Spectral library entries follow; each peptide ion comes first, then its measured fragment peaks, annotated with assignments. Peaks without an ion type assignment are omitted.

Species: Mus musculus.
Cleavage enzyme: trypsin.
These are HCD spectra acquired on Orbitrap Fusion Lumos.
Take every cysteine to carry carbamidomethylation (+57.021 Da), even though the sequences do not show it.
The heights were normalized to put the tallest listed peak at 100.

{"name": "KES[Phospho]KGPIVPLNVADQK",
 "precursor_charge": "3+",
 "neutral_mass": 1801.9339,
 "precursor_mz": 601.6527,
 "peaks": [[147.113, 17, "y1"], [183.149, 24, "int. PI-CO"], [211.144, 17, "int. PI"], [258.145, 18, "b2"], [275.172, 14, "y2"], [325.187, 15, "int. PLN"], [361.714, 15, "b7-H3PO4++"], [411.248, 15, "b8-H3PO4++"], [442.746, 40, "y8++"], [461.234, 14, "y4"], [560.305, 15, "y5"], [610.322, 15, "int. PLNVAD"], [622.323, 14, "b11++"], [674.346, 43, "y6"], [722.423, 16, "b7-H3PO4"], [787.429, 22, "y7"], [821.489, 33, "b8-H3PO4"], [884.484, 100, "y8"], [919.462, 16, "b8"]]}
Conf.: high

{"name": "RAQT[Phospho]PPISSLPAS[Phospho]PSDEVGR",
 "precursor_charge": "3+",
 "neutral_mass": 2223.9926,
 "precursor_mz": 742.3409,
 "peaks": [[175.119, 21, "y1"], [336.095, 16, "int. PAS[Phospho]"], [366.165, 15, "b6++"], [414.697, 40, "y8-H3PO4++"], [439.242, 81, "b4-H3PO4"], [498.744, 16, "y10-H3PO4++"], [547.731, 35, "y10++"], [634.275, 17, "b5"], [759.362, 48, "y7"], [828.381, 16, "y8-H3PO4"], [844.416, 15, "b7"], [899.421, 15, "y9-H3PO4"], [913.426, 17, "b8-H2O"], [996.476, 100, "y10-H3PO4"], [1000.463, 36, "b9-H2O"], [1018.477, 14, "b9"], [1094.459, 25, "y10"], [1131.544, 15, "b10"]]}
Conf.: high